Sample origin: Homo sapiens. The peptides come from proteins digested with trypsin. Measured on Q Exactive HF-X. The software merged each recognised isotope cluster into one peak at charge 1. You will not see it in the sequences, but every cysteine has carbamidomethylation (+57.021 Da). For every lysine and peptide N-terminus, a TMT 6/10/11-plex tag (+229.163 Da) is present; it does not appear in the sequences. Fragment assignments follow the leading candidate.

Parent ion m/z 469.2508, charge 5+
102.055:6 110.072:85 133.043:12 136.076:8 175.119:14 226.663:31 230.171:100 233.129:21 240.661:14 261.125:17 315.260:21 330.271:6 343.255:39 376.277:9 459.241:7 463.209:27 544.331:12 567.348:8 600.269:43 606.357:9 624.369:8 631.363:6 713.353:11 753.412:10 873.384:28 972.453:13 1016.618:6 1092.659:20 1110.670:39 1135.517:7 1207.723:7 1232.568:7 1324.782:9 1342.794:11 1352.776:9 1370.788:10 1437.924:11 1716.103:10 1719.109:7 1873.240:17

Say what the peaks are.
immonium E at 102.055, immonium H at 110.072, immonium C(cam) at 133.043, immonium Y at 136.076, y1 at 175.119, intact tag at 230.171, int(PY-CO) at 233.129, b2++ at 240.661, int(PY) at 261.125, a1 at 315.260, b1 at 343.255, y3 at 463.209, int(GEK) at 544.331, b3 at 567.348, y4 at 600.269, b4-H2O at 606.357, b4 at 624.369, int(SGEK) at 631.363, y5 at 713.353, b5 at 753.412, y6 at 873.384, y7 at 972.453, b6-H2O at 1092.659, b6 at 1110.670, y8 at 1135.517, b7 at 1207.723, y9 at 1232.568, a8 at 1342.794, b8-H2O at 1352.776, b8 at 1370.788

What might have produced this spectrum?
#1 IHSGEKPYVCIHCQR (confidence 99%)

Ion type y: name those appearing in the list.
y1, y3, y4, y5, y6, y7, y8 and y9.

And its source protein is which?
Zinc finger and BTB domain-containing protein 17 (ZBTB17, Q13105), residues 495 to 509.